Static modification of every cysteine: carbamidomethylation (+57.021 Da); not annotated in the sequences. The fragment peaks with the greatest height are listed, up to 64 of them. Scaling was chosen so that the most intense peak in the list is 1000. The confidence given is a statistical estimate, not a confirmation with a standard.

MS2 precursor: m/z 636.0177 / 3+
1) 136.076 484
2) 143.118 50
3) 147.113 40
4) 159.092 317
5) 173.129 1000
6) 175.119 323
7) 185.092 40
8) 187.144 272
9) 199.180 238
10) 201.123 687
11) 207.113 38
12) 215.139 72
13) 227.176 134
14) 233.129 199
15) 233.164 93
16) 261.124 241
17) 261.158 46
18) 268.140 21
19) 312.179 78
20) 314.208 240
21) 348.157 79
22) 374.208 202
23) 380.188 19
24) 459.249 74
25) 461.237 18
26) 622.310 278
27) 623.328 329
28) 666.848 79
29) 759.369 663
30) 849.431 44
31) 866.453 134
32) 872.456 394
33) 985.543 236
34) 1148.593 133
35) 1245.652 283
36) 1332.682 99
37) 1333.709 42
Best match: SLLLFSPYLIHYFHR [99%]
Formula: C95H136N22O20
Theoretical neutral mass: 1905.0301 Da
Error: +0.6 ppm
Bond coverage: 12 of 14
Protein: Steroid 5-alpha-reductase DET2 (DET2, Q38944)
Location: 79-93
Species: Arabidopsis thaliana
Neutral mass: 1905.031 Da
Order not shown by the fragments: S1-L2, L4-F5
Peak annotations: a2 = 173.129 | b2 = 201.123 | y5 = 759.369 | imm(Y) = 136.076 | y6 = 872.456 | y9 2+ = 623.328 | y1 = 175.119 | y9 = 1245.652 | y4 = 622.310 | int(PY) = 261.124 | b3 = 314.208 | int(LL-CO) = 199.180 | y7 = 985.543 | int(PYL) = 374.208 | int(PY-CO) = 233.129 | int(LL) = 227.176 | y8 = 1148.593 | y10 = 1332.682 | int(LF-CO) = 233.164 | int(SPY) = 348.157 | y10 2+ = 666.848 | y2 = 312.179 | y3 = 459.249 | int(LF) = 261.158 | int(SP) = 185.092 | y5 2+ = 380.188 | int(SPYL) = 461.237

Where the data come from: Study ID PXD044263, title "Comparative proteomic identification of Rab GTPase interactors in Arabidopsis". organism=Arabidopsis thaliana. Recorded for this sample: strain: Col-0; material: roots; treatment: naphthyl acetic acid; dose: 5 µM; time: 3 days after treatment (17 days growth); medium: 0.3x Murashige and Skoog, 1% sucrose, liquid; extract: anti-GFP co-immunoprecipitation of crosslinked microsomes. Proteins were digested with trypsin. The mass spectrometer used for acquisition was Q Exactive.